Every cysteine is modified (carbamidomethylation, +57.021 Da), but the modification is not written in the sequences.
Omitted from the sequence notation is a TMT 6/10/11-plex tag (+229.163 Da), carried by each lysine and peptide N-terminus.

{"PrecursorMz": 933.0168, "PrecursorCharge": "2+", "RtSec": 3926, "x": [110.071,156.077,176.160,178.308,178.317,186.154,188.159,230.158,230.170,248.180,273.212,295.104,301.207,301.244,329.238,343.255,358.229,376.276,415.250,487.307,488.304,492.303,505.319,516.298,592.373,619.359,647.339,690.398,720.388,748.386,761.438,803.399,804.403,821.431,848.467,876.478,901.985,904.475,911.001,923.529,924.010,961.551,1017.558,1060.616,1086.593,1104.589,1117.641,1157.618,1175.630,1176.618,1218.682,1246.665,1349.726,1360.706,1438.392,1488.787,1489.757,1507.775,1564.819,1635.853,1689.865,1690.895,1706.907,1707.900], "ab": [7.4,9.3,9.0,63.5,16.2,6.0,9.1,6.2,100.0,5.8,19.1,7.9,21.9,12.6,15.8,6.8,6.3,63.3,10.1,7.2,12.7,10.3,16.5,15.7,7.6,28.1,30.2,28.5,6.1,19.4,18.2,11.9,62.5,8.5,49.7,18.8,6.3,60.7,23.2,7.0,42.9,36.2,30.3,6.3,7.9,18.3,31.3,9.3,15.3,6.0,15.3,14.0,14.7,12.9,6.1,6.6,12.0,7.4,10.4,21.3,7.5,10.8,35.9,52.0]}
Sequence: AGGTMTGVLSAANEK (confident)
Mass error: +3.2 ppm
Precursor neutral mass: 1864.019 Da
Order not shown by the fragments: none
Explained peaks: y1 376.276; y2 505.319; y3 619.359; y4 690.398; y5 761.438; y6 848.467; y7 961.551; y8 1060.616; y9 1117.641; y10 1218.682; y11 1349.726; y14 1564.819; b1 301.207; b2 358.229; b3 415.250; b4 516.298; b5 647.339; b6 748.386; b8 904.475; b9 1017.558; b10 1104.589; b11 1175.630; b12 1246.665; b13 1360.706; b14 1489.757; y2-H2O 487.307; b11-H2O 1157.618; a1 273.212; a4 488.304; a6 720.388; a8 876.478; p-H2O²⁺ 924.010; intact tag 230.170

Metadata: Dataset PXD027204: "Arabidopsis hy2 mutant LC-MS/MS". Taxonomy: Arabidopsis thaliana. The sample: strain: Col-4; material: seedlings; genotype: wild type; medium: half-strength Murashige and Skoog, 1% sucrose, agar; fraction: 5. Digestion of the proteins employed trypsin. The peptide ions were fragmented by HCD; the mass spectrometer was Orbitrap Fusion Lumos.